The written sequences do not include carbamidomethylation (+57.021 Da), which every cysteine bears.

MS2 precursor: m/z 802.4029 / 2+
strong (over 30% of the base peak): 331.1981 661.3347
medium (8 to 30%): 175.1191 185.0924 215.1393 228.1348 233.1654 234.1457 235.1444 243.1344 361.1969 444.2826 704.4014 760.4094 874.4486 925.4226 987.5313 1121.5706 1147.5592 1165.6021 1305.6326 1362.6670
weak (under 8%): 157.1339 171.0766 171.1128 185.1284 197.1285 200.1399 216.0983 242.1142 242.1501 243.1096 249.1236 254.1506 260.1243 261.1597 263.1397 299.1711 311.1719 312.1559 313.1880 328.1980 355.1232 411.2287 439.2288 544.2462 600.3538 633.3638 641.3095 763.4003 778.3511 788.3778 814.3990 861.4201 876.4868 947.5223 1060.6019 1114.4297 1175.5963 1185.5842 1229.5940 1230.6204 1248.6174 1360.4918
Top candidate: GALGGTCLNVGCIPSK [high]
Theoretical neutral mass: 1602.7858 Da
Matched intensity: 51%
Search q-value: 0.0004
Measured neutral mass: 1602.791 Da
Residues the ladder does not order: G1-L3, G11-C12, S15-K16
Fragment matches: 331.20 y3; 661.33 y6; 874.45 y8; 1147.56 y10; 234.15 y2; 1362.67 y13; 987.53 y9; 760.41 y7; 1305.63 y12; 444.28 y4; 228.13 internal-LN; 185.09 internal-PS; 1248.62 y11; 313.19 y3-H2O; 185.13 internal-AL; 200.14 internal-LN-CO; 157.13 internal-AL-CO; 242.15 b3; 439.23 b6-H2O; 171.11 internal-LG; 216.10 internal-GGT; 299.17 b4

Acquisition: Protein digestion was performed with trypsin. For these measurements the instrument was Q Exactive.